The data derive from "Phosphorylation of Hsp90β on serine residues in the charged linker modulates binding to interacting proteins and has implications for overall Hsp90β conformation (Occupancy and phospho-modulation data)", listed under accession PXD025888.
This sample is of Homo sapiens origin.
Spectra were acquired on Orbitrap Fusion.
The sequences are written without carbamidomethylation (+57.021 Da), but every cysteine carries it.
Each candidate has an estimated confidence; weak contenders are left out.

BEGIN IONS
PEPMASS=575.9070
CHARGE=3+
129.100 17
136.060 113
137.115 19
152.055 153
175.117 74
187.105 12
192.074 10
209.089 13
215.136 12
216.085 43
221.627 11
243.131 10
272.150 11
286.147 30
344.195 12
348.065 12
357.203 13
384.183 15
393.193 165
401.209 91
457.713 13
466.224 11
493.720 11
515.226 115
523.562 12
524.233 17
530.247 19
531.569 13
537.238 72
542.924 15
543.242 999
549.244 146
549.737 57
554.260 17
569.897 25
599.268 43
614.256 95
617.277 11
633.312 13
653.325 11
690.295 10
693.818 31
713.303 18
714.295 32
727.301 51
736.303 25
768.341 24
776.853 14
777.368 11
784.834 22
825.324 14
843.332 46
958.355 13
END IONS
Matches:
1. REREVDEDS[Phospho]EPER	0.99
PTMs: phosphorylation on S9
Elemental formula: C64H105N22O32P
Theoretical neutral mass: 1724.7003 Da
Explained intensity: 68%
From protein: Ubiquitin carboxyl-terminal hydrolase 39 (USP39, Q53GS9)
Location: 74-86
Protein's organism: Homo sapiens
Neutral mass: 1724.699 Da
Order not fixed by the main ion series: R1-E2, E4-D6, P11-E12
Annotated peaks: y1 175.12 | y3 401.21 | y4 530.25 | b2 286.15 | b3++ 221.63 | b6++ 393.19 | b7++ 457.71 | b8++ 515.23 | y3-NH3 384.18 | y5-H3PO4 599.27 | y6-H3PO4 714.30 | y7-H3PO4 843.33 | y8-H3PO4 958.36 | y12-H3PO4++ 736.30 | b4-NH3 554.26 | b5-NH3 653.33 | b9-H3PO4++ 549.74 | b10-H3PO4++ 614.26 | b12-H3PO4++ 727.30 | parent-H3PO4+++ 543.24 | parent-H2O+++ 569.90